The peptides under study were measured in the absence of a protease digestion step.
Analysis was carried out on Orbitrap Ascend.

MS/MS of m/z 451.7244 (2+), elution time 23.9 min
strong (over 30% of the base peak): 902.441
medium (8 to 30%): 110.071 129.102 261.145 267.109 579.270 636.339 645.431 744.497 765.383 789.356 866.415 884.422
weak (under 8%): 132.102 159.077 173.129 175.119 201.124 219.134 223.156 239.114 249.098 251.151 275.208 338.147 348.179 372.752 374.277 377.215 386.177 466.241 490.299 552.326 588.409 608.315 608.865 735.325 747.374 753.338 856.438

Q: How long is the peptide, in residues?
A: The peptide has 8 residues.

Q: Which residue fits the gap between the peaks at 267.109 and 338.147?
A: With a residue mass of 71.037, alanine (A) matches the gap of 71.038.

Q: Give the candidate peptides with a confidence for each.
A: HEAKMSSL
Estimated confidence: confident, 99%

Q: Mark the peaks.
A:
- immonium H, 110.071
- y1, 132.102
- y2-H2O, 201.124
- y2, 219.134
- a2, 239.114
- b2-H2O, 249.098
- b2, 267.109
- b3, 338.147
- b7++, 386.177
- b4, 466.241
- b5-H2O, 579.270
- y6, 636.339
- y7-H2O, 747.374
- b7-H2O, 753.338
- y7, 765.383
- p, 902.441

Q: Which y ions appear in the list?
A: y1, y2, y6 and y7.